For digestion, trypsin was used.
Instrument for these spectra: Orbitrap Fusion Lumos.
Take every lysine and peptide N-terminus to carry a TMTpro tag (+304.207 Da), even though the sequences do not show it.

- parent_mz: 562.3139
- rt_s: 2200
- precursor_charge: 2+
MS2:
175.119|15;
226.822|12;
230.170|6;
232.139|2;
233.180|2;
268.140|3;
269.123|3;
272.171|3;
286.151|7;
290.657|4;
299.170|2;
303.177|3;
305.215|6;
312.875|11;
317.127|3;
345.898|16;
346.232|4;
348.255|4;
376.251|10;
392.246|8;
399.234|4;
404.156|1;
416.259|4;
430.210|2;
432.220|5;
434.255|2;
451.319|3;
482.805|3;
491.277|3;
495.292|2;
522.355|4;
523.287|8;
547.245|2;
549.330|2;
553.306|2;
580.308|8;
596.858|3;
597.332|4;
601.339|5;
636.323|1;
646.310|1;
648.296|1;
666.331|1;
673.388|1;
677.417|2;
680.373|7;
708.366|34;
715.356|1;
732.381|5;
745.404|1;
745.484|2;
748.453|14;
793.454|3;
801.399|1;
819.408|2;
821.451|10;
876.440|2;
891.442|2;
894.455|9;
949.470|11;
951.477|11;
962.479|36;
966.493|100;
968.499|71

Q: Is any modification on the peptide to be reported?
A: Modifications to report: none.

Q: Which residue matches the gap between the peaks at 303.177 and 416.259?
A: The two peaks differ by 113.082; this matches leucine or isoleucine (L/I), residue mass 113.084.

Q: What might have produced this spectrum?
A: SMGQIQR (prob. 0.95)

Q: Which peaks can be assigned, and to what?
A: 175.119: y1, 286.151: y2-NH3, 299.170: GQI internal, 303.177: y2, 305.215: tag ion, 317.127: MGQ internal, 392.246: b1, 399.234: y3-NH3, 416.259: y3, 430.210: MGQI internal, 495.292: a2, 523.287: b2, 553.306: precursor-H2O 2+, 580.308: b3, 601.339: y5, 680.373: a4, 708.366: b4, 715.356: y6-NH3, 732.381: y6, 793.454: a5, 821.451: b5

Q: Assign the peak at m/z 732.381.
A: Peak at m/z 732.381, assigned y6: the last 6 residues (MGQIQR), charge 1+.